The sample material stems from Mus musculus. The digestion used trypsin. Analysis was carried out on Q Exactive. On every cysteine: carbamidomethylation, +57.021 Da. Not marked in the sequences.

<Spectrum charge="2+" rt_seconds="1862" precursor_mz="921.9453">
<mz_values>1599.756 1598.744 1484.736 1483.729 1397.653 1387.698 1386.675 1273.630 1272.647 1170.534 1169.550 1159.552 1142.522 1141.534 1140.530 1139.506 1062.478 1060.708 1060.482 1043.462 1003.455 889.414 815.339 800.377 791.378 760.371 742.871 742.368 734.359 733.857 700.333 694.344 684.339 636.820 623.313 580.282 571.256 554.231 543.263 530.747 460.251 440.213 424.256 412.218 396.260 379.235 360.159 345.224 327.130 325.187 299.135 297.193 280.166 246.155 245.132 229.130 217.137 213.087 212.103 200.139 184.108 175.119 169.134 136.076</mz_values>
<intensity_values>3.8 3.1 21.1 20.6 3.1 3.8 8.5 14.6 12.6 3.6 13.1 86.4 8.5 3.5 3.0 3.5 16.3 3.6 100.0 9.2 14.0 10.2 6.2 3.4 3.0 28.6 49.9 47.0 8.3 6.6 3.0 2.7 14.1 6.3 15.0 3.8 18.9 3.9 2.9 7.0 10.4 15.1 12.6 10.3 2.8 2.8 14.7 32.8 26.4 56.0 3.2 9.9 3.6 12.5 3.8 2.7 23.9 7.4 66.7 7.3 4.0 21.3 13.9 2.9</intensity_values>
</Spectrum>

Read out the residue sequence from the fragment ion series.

With m/z 921.9453 and charge 2+, the precursor has a neutral mass of 1841.876 Da.

Series: y; read from: C-terminus; start: water plus a proton (19.018):
y1 175.119: +156.101 = R
y2 246.155: +71.036 = A
y3 345.224: +99.069 = V
y4 460.251: +115.027 = D
y5 623.313: +163.062 = Y
y6 760.371: +137.058 = H
y7 889.414: +129.043 = E
y8 1003.455: +114.041 = N
y9 1060.482: +57.027 = G
y10 1159.552: +99.070 = V
y11 1272.647: +113.095 = L/I
y12 1386.675: +114.028 = N
y13 1483.729: +97.054 = P
y14 1598.744: +115.015 = D
Last y ion to whole peptide (MH+): 244.14 = a mass that would fit F + P, or L/I + M

b series, N-terminal residue first, counted from a proton (1.007):
b2 245.132: +244.125 = a mass that would fit F + P, or L/I + M
b3 360.159: +115.027 = D
b5 571.256: +211.097 = a mass that would fit N + P
b6 684.339: +113.083 = L/I

Result: (244.125 Da)DPNLVGNEHYDVAR, incomplete where a mass is shown. Read L as L or I.

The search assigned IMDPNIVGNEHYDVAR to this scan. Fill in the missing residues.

IM weighs 244.125, for the gap of 244.125.
Its calculated mass is 1841.873 Da, and the precursor gives 1841.876.

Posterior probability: 99%
Peak annotations:
immonium Y 136.076
y1+ 175.119
int(PN-CO) 184.108
int(PN) 212.103
int(DP) 213.087
a2+ 217.137
y2-NH3+ 229.130
b2+ 245.132
y2+ 246.155
int(PNI) 325.187
int(DPN) 327.130
y3+ 345.224
b3+ 360.159
int(PNIV) 424.256
int(DPNI) 440.213
y4+ 460.251
y9++ 530.747
a5+ 543.263
b5-NH3+ 554.231
b5+ 571.256
y10++ 580.282
y5+ 623.313
y11++ 636.820
b6+ 684.339
y13-NH3++ 733.857
y13-NH3++ iso1 734.359
y13++ 742.368
y13++ iso1 742.871
y6+ 760.371
y14-NH3++ 791.378
y7+ 889.414
y8+ 1003.455
y9-NH3+ 1043.462
y9+ 1060.482
y10-H2O+ 1141.534
y10-NH3+ 1142.522
y10+ 1159.552
y11+ 1272.647
y12+ 1386.675
y13+ 1483.729
y13+ iso1 1484.736
y14+ 1598.744
y14+ iso1 1599.756